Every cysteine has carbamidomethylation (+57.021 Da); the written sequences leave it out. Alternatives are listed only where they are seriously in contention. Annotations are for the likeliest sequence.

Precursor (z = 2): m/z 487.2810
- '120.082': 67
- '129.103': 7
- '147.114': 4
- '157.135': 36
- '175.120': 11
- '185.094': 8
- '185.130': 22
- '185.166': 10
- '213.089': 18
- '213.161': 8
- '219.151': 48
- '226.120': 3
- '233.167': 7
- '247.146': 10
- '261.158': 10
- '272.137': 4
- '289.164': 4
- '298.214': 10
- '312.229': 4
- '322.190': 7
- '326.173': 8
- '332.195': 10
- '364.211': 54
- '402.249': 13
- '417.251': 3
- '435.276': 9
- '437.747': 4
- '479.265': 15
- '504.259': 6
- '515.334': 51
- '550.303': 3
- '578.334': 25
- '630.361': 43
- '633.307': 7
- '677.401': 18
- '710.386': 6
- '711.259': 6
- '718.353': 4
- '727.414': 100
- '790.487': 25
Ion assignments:
| m/z | ion |
|---|---|
| 175.120 | y1 |
| 289.164 | y2 |
| 402.249 | y3 |
| 515.334 | y4 |
| 630.361 | y5 |
| 727.414 | y6 |
| 364.211 | y6++ |
| 437.747 | y7++ |
| 247.146 | b2 |
| 272.137 | y2-NH3 |
| 710.386 | y6-NH3 |
| 219.151 | a2 |
| 185.094 | int(PD-CO) |
| 213.089 | int(PD) |
| 326.173 | int(PDL) |
| 120.082 | immonium F |
Match: VFPDLLNR 99%
Mods: none
Formula: C45H72N12O12
Mass error: +8.4 ppm
Bond coverage: 7 of 7
Protein: Melanoma-associated antigen E1 (MAGEE1, Q9HCI5)
Residues: 782-789
Organism: Homo sapiens
Residues the ladder does not order: none

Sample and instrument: The sample under study is from Homo sapiens. The sample was digested using trypsin. Fragmentation used: HCD.